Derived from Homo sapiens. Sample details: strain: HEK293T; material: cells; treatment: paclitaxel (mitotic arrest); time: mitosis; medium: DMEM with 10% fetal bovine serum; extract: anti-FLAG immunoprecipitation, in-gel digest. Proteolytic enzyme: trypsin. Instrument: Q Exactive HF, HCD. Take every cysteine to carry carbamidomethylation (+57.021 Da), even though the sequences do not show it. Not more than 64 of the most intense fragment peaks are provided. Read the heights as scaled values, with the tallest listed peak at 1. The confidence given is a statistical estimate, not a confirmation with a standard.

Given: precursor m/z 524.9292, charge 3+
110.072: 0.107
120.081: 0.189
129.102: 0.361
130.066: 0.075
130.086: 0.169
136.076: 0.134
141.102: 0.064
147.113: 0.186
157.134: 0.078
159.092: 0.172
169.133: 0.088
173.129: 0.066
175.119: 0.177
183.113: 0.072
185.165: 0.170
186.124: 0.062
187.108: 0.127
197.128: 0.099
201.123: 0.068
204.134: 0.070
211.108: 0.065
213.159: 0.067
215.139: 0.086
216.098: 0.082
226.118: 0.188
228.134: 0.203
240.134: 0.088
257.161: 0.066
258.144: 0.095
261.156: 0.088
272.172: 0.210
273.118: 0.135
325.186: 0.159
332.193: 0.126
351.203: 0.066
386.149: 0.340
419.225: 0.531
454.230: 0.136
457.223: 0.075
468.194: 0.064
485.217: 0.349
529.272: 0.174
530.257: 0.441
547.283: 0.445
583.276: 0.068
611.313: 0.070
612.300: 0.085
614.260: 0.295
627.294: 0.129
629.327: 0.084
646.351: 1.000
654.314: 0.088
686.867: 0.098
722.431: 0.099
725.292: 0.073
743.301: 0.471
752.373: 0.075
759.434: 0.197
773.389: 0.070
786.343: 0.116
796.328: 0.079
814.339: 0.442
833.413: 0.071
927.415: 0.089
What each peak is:
  646.351 y6
  419.225 y4
  743.301 b6
  547.283 y5
  814.339 b7
  530.257 y5-NH3
  129.102 y1-H2O
  485.217 b4
  386.149 b3
  614.260 b5
  228.134 internal-QV
  759.434 y7
  226.118 internal-PQ
  147.113 y1
  529.272 y5-H2O
  185.165 internal-IV-CO
  130.086 y1-NH3
  325.186 internal-PQV
  454.230 internal-PQVE
  273.118 internal-QSG
  332.193 y3
  786.343 a7
  258.144 y2-NH3
  927.415 b8
  629.327 y6-NH3
  216.098 internal-QS
  796.328 b7-H2O
  457.223 a4
  725.292 b6-H2O
  583.276 internal-PQVEE
  213.159 internal-IV
  257.161 y2-H2O
  468.194 b4-NH3
First choice: CPQVEEAIVQSGQK - 0.99
Modified residues: only the fixed ones; Chemical formula: C65H109N19O24S; Calculated mass: 1571.7614 Da; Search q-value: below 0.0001; From protein: Guanine nucleotide-binding protein-like 3 (GNL3, Q9BVP2); Protein positions: 158-171; Taxon: Homo sapiens; Stretches of unproven order: C1-Q3, G12-Q13